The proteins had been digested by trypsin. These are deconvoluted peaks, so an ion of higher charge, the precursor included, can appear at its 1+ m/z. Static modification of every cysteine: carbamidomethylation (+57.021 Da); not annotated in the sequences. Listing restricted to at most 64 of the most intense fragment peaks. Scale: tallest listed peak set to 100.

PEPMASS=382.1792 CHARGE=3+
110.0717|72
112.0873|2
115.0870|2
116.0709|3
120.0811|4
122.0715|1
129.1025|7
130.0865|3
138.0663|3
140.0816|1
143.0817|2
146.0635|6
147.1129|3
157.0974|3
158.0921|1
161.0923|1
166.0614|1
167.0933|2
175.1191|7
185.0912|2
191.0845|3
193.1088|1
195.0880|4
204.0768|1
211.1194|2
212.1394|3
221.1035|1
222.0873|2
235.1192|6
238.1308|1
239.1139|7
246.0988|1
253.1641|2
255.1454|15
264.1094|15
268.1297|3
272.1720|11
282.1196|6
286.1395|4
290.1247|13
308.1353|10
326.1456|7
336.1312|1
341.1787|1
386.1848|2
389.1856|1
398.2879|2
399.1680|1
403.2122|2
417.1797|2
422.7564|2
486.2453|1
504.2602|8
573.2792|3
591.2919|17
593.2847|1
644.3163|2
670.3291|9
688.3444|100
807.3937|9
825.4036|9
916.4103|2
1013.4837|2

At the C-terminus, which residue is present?
Arginine (R).

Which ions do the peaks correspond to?
y1 +R at 175.1191 | y2 +P at 272.1720 | y3 +M at 403.2122 | y4 +T at 504.2602 | y5 +S at 591.2919 | y6 +P at 688.3444 | y7 +H at 825.4036 | y9 +ST at 1013.4837 | y1-NH3 at 158.0921 | y2-NH3 at 255.1454 | y3-NH3 at 386.1848 | y4-H2O at 486.2453 | y5-H2O at 573.2792 | y6-H2O at 670.3291 | y7-H2O at 807.3937 | a2 at 191.0845 | internal PS-CO at 157.0974 | internal PS at 185.0912 | internal TH-CO at 211.1194 | internal TH-H2O at 221.1035 | internal HP at 235.1192 | internal TH at 239.1139 | internal PST-H2O at 268.1297 | internal PST at 286.1395 | internal STH-H2O at 308.1353 | internal STH at 326.1456 | internal PSTM at 417.1797 | imm H at 110.0717 | imm R-NH3 at 112.0873

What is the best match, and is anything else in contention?
MSTHPSTMPR [high]

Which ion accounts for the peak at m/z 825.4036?
m/z 825.4036 corresponds to y7, i.e. the last 7 residues (HPSTMPR), charge 1+.

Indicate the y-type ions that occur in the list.
y1, y2, y3, y4, y5, y6, y7 and y9.

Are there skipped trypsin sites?
No site was missed.

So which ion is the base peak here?
m/z 688.3444 is labelled y6, which refers to the last 6 residues (PSTMPR), charge 1+.